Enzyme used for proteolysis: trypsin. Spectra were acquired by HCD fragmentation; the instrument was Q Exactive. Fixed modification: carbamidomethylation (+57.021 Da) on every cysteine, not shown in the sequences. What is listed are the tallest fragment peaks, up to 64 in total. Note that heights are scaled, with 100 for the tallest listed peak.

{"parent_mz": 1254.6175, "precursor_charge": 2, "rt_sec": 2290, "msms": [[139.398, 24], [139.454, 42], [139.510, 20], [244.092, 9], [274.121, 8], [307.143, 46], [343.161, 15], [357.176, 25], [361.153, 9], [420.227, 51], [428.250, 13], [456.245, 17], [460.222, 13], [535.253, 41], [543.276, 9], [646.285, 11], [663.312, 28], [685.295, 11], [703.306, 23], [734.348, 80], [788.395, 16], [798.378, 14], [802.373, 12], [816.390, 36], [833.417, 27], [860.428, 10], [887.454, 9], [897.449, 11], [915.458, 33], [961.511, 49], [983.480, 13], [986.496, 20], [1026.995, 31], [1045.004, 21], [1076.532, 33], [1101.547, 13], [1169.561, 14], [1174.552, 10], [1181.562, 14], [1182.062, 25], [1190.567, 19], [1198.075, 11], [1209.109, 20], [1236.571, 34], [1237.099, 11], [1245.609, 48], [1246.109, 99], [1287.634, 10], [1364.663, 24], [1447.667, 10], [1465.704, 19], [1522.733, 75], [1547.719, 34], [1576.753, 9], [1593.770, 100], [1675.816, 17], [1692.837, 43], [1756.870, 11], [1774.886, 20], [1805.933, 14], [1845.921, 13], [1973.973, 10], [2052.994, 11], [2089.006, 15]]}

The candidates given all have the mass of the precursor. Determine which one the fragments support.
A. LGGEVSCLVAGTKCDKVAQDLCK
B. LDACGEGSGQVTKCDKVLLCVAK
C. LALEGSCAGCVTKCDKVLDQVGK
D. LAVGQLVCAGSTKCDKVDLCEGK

The answer is A, LGGEVSCLVAGTKCDKVAQDLCK. Matched b and y ions per candidate: 36 for A, 3 for B, 3 for C and 2 for D.

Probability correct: 0.99
Explained peaks: y2 307.14, y3 420.23, y4 535.25, y5 663.31, y6 734.35, y7 833.42, y8 961.51, y9 1076.53, y10 1236.57, y11 1364.66, y12 1465.70, y13 1522.73, y14 1593.77, y15 1692.84, y16 1805.93, y17++ 983.48, y18 2052.99, y18++ 1027.00, y21++ 1169.56, y22++ 1198.08, b4 357.18, b5 456.25, b6 543.28, b7 703.31, b8 816.39, b9 915.46, b10 986.50, b15 1547.72, b16 1675.82, b17 1774.89, b18 1845.92, b19 1973.97, b20 2089.01, b20++ 1045.00, b21++ 1101.55, b22++ 1181.56, y5-NH3 646.29, y14-NH3 1576.75, b7-H2O 685.30, b8-H2O 798.38, b9-H2O 897.45, b17-H2O 1756.87, a5 428.25, a8 788.40, prec-H2O++ 1245.61, prec-NH3++ 1246.11, int QD 244.09, int CL 274.12, int GGEV 343.16, int SCL 361.15, int VSCL 460.22, b22++ M+1 1182.06